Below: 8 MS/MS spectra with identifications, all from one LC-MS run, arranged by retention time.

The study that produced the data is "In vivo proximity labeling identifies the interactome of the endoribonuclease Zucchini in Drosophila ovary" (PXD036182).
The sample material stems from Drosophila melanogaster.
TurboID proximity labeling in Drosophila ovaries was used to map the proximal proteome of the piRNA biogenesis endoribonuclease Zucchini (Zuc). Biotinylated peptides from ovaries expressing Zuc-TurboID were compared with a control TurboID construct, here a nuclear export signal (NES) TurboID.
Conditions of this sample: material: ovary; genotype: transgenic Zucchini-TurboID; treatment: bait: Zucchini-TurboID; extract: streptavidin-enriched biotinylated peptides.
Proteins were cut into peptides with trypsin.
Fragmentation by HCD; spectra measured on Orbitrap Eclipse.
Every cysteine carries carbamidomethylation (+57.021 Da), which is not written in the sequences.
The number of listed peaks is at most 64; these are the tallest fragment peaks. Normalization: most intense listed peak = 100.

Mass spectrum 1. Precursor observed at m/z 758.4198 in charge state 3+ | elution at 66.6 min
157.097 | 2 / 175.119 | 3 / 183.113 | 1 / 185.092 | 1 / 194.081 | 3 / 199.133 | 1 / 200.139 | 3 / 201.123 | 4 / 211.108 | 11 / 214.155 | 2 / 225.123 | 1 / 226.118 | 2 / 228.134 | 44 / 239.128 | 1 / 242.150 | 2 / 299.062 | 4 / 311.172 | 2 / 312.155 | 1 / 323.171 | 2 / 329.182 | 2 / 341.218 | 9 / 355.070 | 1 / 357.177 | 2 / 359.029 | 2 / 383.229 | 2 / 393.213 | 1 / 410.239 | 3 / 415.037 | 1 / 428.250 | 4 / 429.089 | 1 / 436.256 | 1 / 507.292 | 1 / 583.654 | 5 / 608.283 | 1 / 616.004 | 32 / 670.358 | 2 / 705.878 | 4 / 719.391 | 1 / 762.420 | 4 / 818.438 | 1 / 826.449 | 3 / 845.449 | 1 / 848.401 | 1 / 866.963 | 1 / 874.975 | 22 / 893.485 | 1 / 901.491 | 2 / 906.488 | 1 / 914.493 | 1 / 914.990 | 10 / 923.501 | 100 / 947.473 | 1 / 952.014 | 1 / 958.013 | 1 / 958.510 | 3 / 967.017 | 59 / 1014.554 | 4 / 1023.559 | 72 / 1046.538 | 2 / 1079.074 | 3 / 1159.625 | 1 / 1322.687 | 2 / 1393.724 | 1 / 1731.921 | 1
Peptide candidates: {"VQLSPPQLAYIVVTRSMNTR": 0.99}
From protein: Protein piwi (piwi, Q9VKM1); Residues: 714-733
Ions assigned: y1 = 175.12, y5 = 608.28, y11^2+ = 670.36, y12^2+ = 705.88, y13^2+ = 762.42, y14^2+ = 826.45, y15^2+ = 874.98, y16^2+ = 923.50, y17^2+ = 967.02, y18^2+ = 1023.56, b2 = 228.13, b3 = 341.22, b4 = 428.25, y7-NH3 = 848.40, y8-NH3 = 947.47, y9-NH3 = 1046.54, y10-NH3 = 1159.63, y11-NH3 = 1322.69, y12-NH3 = 1393.72, y15-NH3 = 1731.92, y16-H2O^2+ = 914.49, y16-NH3^2+ = 914.99, y17-H2O^2+ = 958.01, y17-NH3^2+ = 958.51, y18-H2O^2+ = 1014.55, y19-NH3^2+ = 1079.07, b2-NH3 = 211.11, b4-H2O = 410.24, b5-H2O = 507.29, a2 = 200.14, internal-SP-CO = 157.10, internal-LS-H2O = 183.11, internal-SP = 185.09, internal-LS = 201.12, internal-QL-CO = 214.16, internal-PQ = 226.12, internal-QL = 242.15, internal-QLS-H2O = 311.17, internal-PPQ = 323.17, internal-QLS = 329.18, internal-PPQL = 436.26

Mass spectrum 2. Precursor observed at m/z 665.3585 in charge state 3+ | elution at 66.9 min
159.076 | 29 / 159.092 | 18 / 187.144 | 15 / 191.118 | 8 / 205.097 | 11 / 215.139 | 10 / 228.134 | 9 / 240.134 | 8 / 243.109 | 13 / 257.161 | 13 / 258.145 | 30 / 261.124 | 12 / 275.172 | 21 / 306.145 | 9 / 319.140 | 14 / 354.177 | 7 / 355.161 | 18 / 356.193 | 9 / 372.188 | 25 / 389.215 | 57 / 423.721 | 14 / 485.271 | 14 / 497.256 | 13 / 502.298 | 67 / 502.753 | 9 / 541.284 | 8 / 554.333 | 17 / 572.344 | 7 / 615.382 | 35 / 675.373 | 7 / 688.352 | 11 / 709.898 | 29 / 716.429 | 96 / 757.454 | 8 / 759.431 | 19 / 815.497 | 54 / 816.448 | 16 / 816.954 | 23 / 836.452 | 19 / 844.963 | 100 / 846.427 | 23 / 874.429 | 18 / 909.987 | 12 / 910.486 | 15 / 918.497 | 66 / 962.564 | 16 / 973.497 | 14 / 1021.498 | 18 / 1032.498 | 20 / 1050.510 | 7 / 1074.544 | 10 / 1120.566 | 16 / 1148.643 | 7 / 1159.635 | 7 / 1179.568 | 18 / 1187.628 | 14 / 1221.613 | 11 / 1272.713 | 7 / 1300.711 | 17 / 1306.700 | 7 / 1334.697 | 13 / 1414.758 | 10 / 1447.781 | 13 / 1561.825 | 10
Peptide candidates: {"SAFGNVNRWFVTILNQK": 0.99}
From protein: Elongation factor 1-gamma (eEF1gamma, Q9NJH0); Residues: 178-194
Ions assigned: y2 = 275.17, y3 = 389.22, y4 = 502.30, y5 = 615.38, y6 = 716.43, y7 = 815.50, y8 = 962.56, y9 = 1148.64, y11^2+ = 709.90, y12^2+ = 759.43, y13^2+ = 816.45, y14^2+ = 844.96, y15^2+ = 918.50, b2 = 159.08, b3 = 306.15, b8 = 846.43, b9 = 1032.50, b10 = 1179.57, y2-H2O = 257.16, y2-NH3 = 258.15, y3-NH3 = 372.19, y4-NH3 = 485.27, y14-NH3^2+ = 836.45, y15-NH3^2+ = 909.99, internal-TI-CO = 187.14, internal-FG = 205.10, internal-TI = 215.14, internal-LN = 228.13, internal-NQ = 243.11, internal-FGN = 319.14, internal-LNQ = 356.19, imm W = 159.09, y13^2+ isotope = 816.95, y15-NH3^2+ isotope = 910.49

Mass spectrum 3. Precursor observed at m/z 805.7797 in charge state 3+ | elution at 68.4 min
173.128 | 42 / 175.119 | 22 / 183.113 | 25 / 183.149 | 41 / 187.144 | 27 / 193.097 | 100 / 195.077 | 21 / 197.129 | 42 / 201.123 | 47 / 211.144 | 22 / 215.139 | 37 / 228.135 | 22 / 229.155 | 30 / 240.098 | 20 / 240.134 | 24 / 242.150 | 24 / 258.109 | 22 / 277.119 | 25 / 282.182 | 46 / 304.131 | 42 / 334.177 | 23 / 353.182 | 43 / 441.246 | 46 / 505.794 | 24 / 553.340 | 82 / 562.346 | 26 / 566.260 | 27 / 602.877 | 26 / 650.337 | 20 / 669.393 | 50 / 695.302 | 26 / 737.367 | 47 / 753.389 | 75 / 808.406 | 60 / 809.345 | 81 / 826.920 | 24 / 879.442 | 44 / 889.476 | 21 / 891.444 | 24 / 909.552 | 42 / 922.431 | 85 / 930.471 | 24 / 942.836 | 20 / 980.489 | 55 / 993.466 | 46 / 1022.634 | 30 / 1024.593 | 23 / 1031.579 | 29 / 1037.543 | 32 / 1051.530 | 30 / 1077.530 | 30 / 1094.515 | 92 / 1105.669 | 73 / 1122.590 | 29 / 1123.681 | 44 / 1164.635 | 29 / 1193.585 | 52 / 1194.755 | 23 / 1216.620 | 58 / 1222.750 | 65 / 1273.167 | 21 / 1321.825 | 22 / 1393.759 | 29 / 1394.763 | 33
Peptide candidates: {"VALGARLVELTVVTALNECSATK": 0.90}
From protein: E3 UFM1-protein ligase 1 homolog (Ufl1, Q9VI55); Residues: 295-317
Ions assigned: y5 = 566.26, y6 = 695.30, y7 = 809.35, y8 = 922.43, y9 = 993.47, y10 = 1094.52, y11 = 1193.59, b9 = 909.55, b10 = 1022.63, b11 = 1123.68, b11^2+ = 562.35, b12 = 1222.75, b13 = 1321.83, b11-H2O = 1105.67, b11-H2O^2+ = 553.34, b12-H2O^2+ = 602.88, a12 = 1194.76, internal-ALG = 242.15

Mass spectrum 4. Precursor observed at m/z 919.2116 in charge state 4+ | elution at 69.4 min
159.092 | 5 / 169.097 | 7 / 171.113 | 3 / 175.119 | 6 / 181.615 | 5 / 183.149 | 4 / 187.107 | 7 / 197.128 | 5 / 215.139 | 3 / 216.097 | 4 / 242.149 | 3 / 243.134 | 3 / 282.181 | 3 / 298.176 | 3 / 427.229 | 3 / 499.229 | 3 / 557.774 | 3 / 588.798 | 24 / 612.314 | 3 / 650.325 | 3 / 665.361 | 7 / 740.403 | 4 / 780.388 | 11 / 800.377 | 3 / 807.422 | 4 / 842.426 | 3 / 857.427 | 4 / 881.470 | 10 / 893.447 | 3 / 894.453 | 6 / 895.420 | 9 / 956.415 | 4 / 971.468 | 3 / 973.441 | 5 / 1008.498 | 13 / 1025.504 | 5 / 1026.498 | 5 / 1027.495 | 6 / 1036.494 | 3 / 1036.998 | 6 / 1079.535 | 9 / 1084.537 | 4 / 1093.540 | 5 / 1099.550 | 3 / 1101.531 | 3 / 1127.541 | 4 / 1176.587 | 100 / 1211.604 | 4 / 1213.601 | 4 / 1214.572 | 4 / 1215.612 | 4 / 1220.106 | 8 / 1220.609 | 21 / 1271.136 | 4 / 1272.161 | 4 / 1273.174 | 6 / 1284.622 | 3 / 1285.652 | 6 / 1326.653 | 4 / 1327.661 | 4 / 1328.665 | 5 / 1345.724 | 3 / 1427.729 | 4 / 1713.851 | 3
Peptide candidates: {"MDNSVNQALKPSQWLSGSQLEAIPALDDFTIER": 0.90}
From protein: Vitellogenin-1 (Yp1, P02843); Residues: 25-57
Ions assigned: y1 = 175.12, y5 = 665.36, y6 = 780.39, y7 = 895.42, y8 = 1008.50, y9 = 1079.54, y10 = 1176.59, y10^2+ = 588.80, b9 = 973.44, b10 = 1101.53, b14^2+ = 800.38, b19^2+ = 1036.49, y15-NH3 = 1713.85, b9-NH3 = 956.42, b19-H2O^2+ = 1027.50, internal-PA = 169.10, internal-SV = 187.11, internal-TI-H2O = 197.13, internal-TI = 215.14, internal-SQ = 216.10, internal-QL = 242.15, internal-LE = 243.13, internal-AIP = 282.18, internal-NQAL = 427.23, internal-PSQW = 499.23, internal-PSQWL = 612.31, imm W = 159.09, b19^2+ isotope = 1037.00

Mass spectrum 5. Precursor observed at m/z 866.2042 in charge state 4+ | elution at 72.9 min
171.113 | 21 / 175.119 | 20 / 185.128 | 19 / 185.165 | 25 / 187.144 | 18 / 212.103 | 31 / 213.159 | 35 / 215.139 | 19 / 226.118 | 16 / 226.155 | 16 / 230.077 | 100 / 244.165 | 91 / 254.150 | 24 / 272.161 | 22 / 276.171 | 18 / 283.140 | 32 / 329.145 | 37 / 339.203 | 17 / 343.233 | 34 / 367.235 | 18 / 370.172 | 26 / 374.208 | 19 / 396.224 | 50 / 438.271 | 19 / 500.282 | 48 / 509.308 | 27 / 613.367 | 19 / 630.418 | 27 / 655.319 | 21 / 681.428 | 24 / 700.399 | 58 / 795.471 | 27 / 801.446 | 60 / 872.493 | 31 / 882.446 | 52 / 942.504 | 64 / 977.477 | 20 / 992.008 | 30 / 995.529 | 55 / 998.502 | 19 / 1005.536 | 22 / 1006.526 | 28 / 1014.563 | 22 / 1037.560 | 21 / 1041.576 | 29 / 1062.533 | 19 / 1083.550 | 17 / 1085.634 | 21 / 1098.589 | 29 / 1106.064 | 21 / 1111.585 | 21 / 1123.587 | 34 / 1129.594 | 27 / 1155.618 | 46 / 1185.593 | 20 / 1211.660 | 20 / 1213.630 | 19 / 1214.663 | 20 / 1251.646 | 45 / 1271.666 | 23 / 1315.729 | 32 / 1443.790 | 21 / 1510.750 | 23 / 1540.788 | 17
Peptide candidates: {"DNVFNYYIPLHGLVSYGALAVNVM(+15.99)NPQIVPK": 0.90}
From protein: GEO09659p1 (Dmel\CG13220, Q6NP72); Residues: 24-54
Ions assigned: y2 = 244.17, y3 = 343.23, y6 = 681.43, y7 = 795.47, y8 = 942.50, y9 = 1041.58, y10 = 1155.62, b2 = 230.08, b3 = 329.15, y2-H2O = 226.16, b23-H2O^2+ = 1251.65, internal-PQI = 339.20, internal-YIP = 374.21, internal-PQIV = 438.27

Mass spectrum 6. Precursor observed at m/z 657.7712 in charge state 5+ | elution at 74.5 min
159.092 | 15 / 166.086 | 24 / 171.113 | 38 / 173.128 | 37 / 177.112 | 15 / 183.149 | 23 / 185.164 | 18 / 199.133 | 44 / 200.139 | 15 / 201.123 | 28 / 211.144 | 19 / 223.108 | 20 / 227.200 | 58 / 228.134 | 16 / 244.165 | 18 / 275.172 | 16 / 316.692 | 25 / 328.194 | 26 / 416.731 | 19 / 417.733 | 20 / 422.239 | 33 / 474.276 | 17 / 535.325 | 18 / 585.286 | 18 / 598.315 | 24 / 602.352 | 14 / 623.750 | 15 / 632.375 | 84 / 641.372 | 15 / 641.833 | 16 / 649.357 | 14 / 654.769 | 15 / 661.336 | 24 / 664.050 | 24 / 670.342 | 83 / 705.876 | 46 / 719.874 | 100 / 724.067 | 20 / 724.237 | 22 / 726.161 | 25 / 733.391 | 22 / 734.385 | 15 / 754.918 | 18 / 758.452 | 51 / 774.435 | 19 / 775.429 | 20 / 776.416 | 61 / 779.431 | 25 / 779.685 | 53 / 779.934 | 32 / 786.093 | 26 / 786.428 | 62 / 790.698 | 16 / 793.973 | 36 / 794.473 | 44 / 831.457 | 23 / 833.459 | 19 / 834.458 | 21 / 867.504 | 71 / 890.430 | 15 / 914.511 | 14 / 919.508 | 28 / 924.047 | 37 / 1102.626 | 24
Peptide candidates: {"AVVDQRLHFESGVIFANALRSITKPLFAGK": 0.90}
From protein: LD04004p (GstE7, Q8MR33); Residues: 100-129
Ions assigned: y3 = 275.17, y4 = 422.24, y5 = 535.33, y6 = 632.38, y6^2+ = 316.69, y14^2+ = 758.45, y15^2+ = 793.97, y16^2+ = 867.50, y17^2+ = 924.05, y28^5+ = 623.75, b2 = 171.11, b8 = 919.51, b10^2+ = 598.32, b11^2+ = 641.83, b12^2+ = 670.34, b13^2+ = 719.87, b14^2+ = 776.42, b12-H2O^2+ = 661.34, y15^2+ isotope = 794.47

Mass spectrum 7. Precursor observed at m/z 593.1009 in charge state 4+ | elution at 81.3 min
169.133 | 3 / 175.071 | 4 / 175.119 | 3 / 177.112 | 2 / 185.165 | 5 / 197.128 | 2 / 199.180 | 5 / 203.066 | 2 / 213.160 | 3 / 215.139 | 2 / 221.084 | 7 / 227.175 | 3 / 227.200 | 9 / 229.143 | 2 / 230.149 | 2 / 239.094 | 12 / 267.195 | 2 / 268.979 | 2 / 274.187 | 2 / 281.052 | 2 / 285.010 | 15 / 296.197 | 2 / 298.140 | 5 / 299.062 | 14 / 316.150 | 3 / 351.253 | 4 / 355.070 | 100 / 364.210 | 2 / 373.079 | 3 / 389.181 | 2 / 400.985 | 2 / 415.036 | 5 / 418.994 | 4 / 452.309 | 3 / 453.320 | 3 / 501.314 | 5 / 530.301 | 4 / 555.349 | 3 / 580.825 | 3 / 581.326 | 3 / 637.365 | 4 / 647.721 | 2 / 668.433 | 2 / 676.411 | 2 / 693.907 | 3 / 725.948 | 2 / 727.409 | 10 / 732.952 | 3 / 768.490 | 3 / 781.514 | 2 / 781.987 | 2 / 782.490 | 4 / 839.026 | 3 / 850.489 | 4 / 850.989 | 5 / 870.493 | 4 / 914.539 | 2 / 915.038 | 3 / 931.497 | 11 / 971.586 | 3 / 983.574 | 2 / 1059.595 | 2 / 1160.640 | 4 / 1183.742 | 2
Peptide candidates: {"DSLILKAELLITKGFPENIVR": 0.99}
From protein: LD45860p (REG, Q9V3P3); Residues: 14-34
Ions assigned: y1 = 175.12, y2 = 274.19, y4 = 501.31, y6 = 727.41, y6^2+ = 364.21, y8 = 931.50, y9 = 1059.60, y9^2+ = 530.30, y10 = 1160.64, y10^2+ = 580.83, y11^2+ = 637.37, y12^2+ = 693.91, y15^2+ = 850.49, y16^2+ = 914.54, y17^3+ = 647.72, b2 = 203.07, b3 = 316.15, b8 = 870.49, b9 = 983.57, b3-H2O = 298.14, a2 = 175.07, y10^2+ isotope = 581.33, y15^2+ isotope = 850.99, y16^2+ isotope = 915.04

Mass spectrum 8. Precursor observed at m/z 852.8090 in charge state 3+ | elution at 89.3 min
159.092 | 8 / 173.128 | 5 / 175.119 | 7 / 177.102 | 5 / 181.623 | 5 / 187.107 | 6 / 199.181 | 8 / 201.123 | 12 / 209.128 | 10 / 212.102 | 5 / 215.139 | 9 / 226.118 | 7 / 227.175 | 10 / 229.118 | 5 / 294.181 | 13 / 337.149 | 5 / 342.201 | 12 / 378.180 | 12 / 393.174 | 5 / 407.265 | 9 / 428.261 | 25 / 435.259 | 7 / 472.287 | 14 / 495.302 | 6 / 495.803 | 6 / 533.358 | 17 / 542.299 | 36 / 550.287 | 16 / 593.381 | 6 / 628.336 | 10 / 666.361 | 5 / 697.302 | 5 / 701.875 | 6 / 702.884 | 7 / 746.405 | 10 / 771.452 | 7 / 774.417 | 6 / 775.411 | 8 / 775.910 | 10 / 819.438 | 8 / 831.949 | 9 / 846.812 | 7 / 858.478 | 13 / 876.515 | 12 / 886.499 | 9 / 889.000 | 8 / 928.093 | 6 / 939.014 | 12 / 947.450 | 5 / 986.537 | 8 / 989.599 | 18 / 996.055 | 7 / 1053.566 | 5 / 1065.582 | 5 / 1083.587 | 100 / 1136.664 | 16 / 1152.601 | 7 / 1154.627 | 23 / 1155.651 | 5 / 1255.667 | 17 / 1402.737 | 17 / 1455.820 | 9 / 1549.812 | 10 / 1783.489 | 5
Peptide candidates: {"QPLLDLTLLFFTAPQSSQKPGVR": 0.99}
Ions assigned: y1 = 175.12, y4 = 428.26, y7 = 771.45, y8 = 858.48, y9 = 986.54, y10 = 1083.59, y10^2+ = 542.30, y11 = 1154.63, y12 = 1255.67, y12^2+ = 628.34, y13 = 1402.74, y13^2+ = 701.88, y14 = 1549.81, y14^2+ = 775.41, y15^2+ = 831.95, y17^2+ = 939.01, b2 = 226.12, y10-H2O = 1065.58, b4-NH3 = 435.26, b5-NH3 = 550.29, b8-H2O = 876.52, b9-H2O = 989.60, b10-H2O = 1136.66, b13-H2O = 1455.82, precursor-H2O^3+ = 846.81, internal-LL-CO = 199.18, internal-LD-CO = 201.12, internal-LT = 215.14, internal-LL = 227.18, internal-LD = 229.12, internal-LLD = 342.20, y14^2+ isotope = 775.91